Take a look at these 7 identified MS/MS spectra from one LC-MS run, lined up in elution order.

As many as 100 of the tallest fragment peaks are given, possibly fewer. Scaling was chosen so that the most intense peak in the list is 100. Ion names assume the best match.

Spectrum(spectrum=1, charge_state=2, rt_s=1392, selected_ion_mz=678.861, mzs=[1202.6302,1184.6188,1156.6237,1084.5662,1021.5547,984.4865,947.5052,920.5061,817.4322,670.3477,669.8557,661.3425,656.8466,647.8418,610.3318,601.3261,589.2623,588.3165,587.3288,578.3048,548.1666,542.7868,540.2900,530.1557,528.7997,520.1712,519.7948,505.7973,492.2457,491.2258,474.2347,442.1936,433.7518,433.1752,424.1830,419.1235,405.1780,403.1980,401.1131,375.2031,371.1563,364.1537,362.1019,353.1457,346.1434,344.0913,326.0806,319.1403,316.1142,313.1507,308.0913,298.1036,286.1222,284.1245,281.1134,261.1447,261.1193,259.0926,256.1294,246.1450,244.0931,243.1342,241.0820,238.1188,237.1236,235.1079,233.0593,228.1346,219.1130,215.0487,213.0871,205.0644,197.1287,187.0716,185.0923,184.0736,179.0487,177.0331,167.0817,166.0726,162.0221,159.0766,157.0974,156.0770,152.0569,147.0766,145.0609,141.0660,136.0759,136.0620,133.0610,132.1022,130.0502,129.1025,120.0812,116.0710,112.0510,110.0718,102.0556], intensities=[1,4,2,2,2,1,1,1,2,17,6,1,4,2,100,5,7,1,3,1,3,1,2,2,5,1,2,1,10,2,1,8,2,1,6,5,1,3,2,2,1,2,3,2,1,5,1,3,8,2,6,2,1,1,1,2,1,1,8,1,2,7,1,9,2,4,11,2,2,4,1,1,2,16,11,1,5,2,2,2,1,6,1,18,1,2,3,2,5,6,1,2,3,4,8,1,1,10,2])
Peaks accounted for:
y1 +H: 156.08
y2 +Y: 319.14
y4 +AT: 491.23
y7 +GLR: 817.43
b2 +[+42.0106]-AA: 185.09
b3 +A: 256.13
b4 +G: 313.15
b6 +AR: 540.29
b9^2+ +GLR: 433.75
b11^2+ +AT: 519.79
b12^2+ +Y: 601.33
y10-NH3: 1084.57
y10-NH3^2+: 542.79
y11-NH3^2+: 578.30
b2-H2O: 167.08
b3-H2O: 238.12
b10-NH3: 920.51
b11-NH3: 1021.55
b12-NH3: 1184.62
a2: 157.10
a3: 228.13
parent-H2O^2+: 669.86
parent-NH3^2+: 670.35
imm(H): 110.07
imm(Y): 136.08
What it could be: {"[+42.0106]-AAAGARGLRATYH": "firm"}
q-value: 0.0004

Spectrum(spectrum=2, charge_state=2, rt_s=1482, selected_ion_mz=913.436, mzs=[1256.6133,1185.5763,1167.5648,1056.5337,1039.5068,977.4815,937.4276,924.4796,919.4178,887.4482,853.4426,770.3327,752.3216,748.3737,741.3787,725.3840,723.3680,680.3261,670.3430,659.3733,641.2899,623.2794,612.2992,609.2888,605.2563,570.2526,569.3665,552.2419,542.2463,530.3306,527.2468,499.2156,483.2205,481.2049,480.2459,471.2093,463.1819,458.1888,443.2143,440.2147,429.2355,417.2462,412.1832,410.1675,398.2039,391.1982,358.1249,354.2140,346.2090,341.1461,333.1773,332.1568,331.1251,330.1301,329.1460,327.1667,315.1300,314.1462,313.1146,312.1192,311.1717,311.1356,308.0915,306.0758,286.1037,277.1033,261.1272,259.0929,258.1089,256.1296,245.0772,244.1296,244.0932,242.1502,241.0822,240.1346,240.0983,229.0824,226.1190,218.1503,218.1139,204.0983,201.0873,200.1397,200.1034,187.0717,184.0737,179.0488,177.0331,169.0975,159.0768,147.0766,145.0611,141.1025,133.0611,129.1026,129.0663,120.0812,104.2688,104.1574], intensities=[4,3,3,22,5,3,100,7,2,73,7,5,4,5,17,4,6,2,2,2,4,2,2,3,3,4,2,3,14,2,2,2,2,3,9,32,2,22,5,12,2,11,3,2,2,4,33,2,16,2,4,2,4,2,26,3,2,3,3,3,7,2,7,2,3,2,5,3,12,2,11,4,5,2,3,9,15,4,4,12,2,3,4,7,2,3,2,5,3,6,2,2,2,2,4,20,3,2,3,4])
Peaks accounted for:
y1 +N: 133.06
y2 +A: 204.10
y3 +Q: 332.16
y9^2+: 480.25
y10 +P: 1056.53
y11 +E: 1185.58
y12 +A: 1256.61
y15^2+ +PAA: 748.37
b3 +GDA: 244.09
b4 +S: 331.13
b6 +PA: 499.22
b7 +A: 570.25
b8 +A: 641.29
b9 +E: 770.33
y2-NH3: 187.07
y3-H2O: 314.15
y3-NH3: 315.13
y10-NH3: 1039.51
y11-H2O: 1167.56
b4-H2O: 313.11
b5-H2O: 410.17
b6-H2O: 481.20
b7-H2O: 552.24
b8-H2O: 623.28
b9-H2O: 752.32
a2: 145.06
What it could be: {"GDASPAAAEPGAKEELQAN": "firm"}
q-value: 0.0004

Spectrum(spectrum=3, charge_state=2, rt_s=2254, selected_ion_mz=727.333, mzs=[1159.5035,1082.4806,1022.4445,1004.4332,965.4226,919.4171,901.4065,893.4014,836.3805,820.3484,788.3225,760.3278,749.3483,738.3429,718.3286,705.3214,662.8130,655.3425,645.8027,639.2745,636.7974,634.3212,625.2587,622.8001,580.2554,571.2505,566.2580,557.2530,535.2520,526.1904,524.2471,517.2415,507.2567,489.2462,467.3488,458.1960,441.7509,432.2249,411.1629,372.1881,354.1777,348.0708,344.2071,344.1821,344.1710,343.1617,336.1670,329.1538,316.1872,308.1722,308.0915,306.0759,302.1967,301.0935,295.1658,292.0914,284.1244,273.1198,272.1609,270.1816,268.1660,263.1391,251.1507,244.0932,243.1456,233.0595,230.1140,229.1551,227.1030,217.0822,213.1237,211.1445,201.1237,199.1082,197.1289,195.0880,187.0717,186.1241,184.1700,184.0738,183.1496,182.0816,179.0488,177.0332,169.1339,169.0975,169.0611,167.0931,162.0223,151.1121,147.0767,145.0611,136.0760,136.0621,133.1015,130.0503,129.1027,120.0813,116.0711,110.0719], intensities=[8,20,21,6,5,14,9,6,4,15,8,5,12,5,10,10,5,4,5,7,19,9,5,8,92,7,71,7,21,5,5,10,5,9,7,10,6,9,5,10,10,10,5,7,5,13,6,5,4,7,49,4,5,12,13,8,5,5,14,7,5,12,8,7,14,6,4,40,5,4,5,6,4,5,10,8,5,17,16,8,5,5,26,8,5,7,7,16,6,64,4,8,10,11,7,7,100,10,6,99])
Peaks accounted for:
y1 +Y: 182.08
y2 +L: 295.17
y3 +H: 432.22
y4 +G: 489.25
y6 +SE: 705.32
y7 +D: 820.35
y8 +V: 919.42
y9 +Y: 1082.48
y12^2+ +GGK: 662.81
b1 +[+42.0106]-S: 130.05
b2 +G: 187.07
b3 +G: 244.09
b4 +K: 372.19
b5 +Y: 535.25
b6 +V: 634.32
b7 +D: 749.35
b8 +S: 836.38
b9 +E: 965.42
b10 +G: 1022.44
b11 +H: 1159.50
b11^2+: 580.26
b12^2+ +L: 636.80
y8-H2O: 901.41
b2-H2O: 169.06
b4-H2O: 354.18
b5-H2O: 517.24
b10-H2O: 1004.43
b11-H2O^2+: 571.25
a5: 507.26
parent-H2O^2+: 718.33
internal-GGK: 243.15
internal-GHL: 308.17
internal-SEGH: 411.16
imm(H): 110.07
imm(Y): 136.08
What it could be: {"[+42.0106]-SGGKYVDSEGHLY": "firm"}
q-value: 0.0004

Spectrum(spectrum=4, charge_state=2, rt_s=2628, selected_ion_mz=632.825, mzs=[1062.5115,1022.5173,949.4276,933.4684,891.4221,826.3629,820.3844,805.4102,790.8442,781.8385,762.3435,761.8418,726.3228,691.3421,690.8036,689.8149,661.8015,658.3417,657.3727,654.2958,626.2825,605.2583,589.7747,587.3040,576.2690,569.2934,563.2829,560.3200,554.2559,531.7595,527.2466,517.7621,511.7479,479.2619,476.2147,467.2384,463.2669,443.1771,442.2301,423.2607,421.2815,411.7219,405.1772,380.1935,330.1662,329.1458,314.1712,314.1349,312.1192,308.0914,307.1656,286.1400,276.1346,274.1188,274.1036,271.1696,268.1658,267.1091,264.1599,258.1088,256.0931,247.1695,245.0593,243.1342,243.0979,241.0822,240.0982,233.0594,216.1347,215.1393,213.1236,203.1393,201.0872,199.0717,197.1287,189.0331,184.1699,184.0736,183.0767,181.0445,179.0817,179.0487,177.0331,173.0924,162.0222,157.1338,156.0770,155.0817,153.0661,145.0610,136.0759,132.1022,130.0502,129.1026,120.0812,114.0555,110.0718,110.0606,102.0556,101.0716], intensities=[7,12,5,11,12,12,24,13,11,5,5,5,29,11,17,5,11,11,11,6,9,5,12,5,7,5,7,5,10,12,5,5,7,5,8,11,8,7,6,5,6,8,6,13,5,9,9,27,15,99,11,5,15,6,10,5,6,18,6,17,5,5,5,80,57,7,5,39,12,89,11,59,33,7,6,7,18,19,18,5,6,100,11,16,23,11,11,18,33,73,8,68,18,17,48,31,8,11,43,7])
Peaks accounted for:
y1 +L: 132.10
y2 +A: 203.14
y9: 1022.52
b2 +IE: 243.13
b3 +S: 330.17
b5 +KE: 587.30
b6 +A: 658.34
b7 +F: 805.41
b8 +Q: 933.47
b8^2+: 467.24
b9 +E: 1062.51
b9^2+: 531.76
y3-H2O: 314.17
y4-H2O: 442.23
b5-H2O: 569.29
a2: 215.14
internal-QEA: 329.15
internal-FQE: 405.18
internal-EAFQ: 476.21
imm(Q): 101.07
imm(E): 102.06
imm(F): 120.08
What it could be: {"IESKEAFQEAL": "firm"}
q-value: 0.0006

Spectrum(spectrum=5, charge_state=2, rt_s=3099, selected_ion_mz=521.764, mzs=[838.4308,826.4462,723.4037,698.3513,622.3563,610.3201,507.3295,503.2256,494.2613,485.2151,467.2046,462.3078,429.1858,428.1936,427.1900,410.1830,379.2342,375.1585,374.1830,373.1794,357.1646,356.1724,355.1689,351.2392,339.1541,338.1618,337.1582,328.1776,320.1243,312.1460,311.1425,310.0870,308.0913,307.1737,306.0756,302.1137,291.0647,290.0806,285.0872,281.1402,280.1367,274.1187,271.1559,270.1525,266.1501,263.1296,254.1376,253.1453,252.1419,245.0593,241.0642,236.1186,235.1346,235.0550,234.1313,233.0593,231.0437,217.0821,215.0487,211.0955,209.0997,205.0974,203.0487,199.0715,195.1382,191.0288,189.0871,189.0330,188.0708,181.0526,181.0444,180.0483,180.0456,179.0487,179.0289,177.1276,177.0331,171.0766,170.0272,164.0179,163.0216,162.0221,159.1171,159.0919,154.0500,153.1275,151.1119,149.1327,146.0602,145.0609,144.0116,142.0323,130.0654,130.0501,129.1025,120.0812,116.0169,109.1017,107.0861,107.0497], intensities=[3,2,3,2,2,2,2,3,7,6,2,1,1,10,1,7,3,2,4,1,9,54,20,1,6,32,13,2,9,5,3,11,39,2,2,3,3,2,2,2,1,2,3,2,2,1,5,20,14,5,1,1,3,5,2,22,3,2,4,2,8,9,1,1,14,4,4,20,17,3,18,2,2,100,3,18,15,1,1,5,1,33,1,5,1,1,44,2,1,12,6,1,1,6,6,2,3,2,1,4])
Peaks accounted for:
y1 +W: 205.10
y2 +D: 320.12
y6: 698.35
y7 +K: 826.45
b2 +SE: 217.08
b6: 610.32
b7 +I: 723.40
b8 +D: 838.43
y2-H2O: 302.11
b2-H2O: 199.07
a2: 189.09
imm(W): 159.09
What it could be: {"SEKPPAIDW": "good"}
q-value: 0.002

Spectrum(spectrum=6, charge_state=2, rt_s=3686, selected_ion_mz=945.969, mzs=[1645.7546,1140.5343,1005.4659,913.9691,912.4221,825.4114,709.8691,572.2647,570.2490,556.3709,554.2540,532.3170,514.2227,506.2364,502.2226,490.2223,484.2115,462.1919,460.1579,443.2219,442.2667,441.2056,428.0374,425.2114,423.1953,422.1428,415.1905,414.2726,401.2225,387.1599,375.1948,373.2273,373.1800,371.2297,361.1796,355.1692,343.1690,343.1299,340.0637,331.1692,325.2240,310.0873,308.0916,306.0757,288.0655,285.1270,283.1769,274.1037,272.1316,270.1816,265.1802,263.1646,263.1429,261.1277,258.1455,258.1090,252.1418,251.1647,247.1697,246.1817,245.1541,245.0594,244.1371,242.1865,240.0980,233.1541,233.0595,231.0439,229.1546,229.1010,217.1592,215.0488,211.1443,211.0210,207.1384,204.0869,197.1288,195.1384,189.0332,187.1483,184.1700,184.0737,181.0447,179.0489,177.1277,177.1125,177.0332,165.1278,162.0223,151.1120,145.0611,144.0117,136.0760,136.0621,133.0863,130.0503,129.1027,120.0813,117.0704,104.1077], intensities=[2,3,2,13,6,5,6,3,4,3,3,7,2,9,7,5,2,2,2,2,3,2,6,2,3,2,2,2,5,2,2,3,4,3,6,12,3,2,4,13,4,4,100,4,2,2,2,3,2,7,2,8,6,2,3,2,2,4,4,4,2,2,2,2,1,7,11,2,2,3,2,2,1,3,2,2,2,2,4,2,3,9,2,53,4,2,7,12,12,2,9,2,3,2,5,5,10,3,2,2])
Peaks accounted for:
y2 +KV: 246.18
b1 +[+42.0106]-S: 130.05
b4 +YGR: 506.24
b8: 912.42
b10 +VE: 1140.53
b15: 1645.75
y2-NH3: 229.15
parent-CH4SO^2+: 913.97
imm(Y): 136.08
What it could be: {"[+42.0106]-SYGRPPPDVEGM[+15.9949]TSLKV": "good"}
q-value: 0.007

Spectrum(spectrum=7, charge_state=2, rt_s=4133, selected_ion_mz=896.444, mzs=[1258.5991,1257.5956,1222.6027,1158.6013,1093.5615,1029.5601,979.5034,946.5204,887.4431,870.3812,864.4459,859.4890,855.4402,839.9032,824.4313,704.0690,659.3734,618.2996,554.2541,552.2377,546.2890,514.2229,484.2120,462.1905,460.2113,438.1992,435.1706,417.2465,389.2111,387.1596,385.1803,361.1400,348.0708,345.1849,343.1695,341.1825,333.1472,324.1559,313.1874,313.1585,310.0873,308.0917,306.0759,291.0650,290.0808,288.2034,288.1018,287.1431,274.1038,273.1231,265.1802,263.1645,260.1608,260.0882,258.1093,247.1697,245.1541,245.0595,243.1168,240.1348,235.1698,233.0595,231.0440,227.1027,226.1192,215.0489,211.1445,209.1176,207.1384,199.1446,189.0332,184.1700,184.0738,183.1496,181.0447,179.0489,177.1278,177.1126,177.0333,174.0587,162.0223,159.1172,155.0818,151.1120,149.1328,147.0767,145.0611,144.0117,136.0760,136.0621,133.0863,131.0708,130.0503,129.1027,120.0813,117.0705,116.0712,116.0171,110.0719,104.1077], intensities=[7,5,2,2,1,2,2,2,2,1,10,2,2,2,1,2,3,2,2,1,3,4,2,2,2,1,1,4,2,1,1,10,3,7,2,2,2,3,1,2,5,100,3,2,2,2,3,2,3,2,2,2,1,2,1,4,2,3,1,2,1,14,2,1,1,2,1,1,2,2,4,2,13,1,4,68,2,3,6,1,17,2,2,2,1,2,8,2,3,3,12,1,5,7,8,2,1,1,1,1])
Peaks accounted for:
y2 +RI: 288.20
y3 +E: 417.25
y4 +E: 546.29
y5 +L: 659.37
y7 +SI: 859.49
y8 +S: 946.52
y9 +M[+15.9949]: 1093.56
y10 +E: 1222.60
b2 +[-17.0265]-QK: 240.13
b3 +T: 341.18
y9-CH4SO: 1029.56
y10-CH4SO: 1158.60
b3-NH3: 324.16
a3: 313.19
parent-CH4SO^2+: 864.45
parent-H2O^2+: 887.44
What it could be: {"[-17.0265]-QKTGTAEM[+15.9949]SSILEERI": "good"}
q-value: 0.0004

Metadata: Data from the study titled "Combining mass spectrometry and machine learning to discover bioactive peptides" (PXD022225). The origin of the sample is Mus musculus. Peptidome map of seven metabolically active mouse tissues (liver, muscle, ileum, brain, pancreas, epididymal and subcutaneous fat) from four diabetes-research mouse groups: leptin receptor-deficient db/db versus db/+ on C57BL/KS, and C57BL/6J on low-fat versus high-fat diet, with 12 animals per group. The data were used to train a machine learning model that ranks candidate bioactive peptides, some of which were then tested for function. The experiment did not involve protease digestion of the sample. Fragment ions were generated by HCD.